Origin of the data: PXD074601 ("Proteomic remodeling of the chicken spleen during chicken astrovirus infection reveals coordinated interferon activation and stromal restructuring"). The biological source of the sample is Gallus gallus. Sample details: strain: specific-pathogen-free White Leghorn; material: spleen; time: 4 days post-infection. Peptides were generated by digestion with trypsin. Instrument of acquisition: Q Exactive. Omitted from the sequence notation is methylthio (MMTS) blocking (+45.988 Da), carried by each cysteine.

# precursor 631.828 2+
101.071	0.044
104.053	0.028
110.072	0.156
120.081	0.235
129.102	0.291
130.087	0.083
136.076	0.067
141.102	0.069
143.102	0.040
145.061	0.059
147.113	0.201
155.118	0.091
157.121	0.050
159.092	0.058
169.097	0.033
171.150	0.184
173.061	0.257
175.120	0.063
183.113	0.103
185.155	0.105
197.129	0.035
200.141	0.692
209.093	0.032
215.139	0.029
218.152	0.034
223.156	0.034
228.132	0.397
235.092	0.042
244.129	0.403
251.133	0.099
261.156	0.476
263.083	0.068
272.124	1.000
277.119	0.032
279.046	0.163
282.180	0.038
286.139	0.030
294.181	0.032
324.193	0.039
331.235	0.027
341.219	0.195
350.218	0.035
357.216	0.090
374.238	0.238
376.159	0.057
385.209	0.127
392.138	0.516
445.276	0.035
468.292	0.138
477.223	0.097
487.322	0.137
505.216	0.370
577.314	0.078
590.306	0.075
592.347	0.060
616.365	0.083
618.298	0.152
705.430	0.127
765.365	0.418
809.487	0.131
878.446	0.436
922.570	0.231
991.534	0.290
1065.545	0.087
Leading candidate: DGVILCELINK, probability 99%
Modifications: only the fixed ones
Calculated monoisotopic mass: 1261.6410 Da
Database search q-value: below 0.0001
Species: Gallus gallus
Fragment annotation: 129.102: y1-H2O | 130.087: y1-NH3 | 145.061: a2 | 147.113: y1 | 244.129: a3 | 261.156: y2 | 272.124: b3 | 357.216: y3-NH3 | 374.238: y3 | 385.209: b4 | 487.322: y4 | 505.216: ILCE internal | 616.365: y5 | 765.365: y6 | 878.446: y7 | 991.534: y8
Probable co-eluting peptide: NLLLEVLHLAK (2+, m/z 631.90): 218.152: y2 | 228.132: b2 | 331.235: y3 | 341.219: b3 | 468.292: y4 | 809.487: y7 | 922.570: y8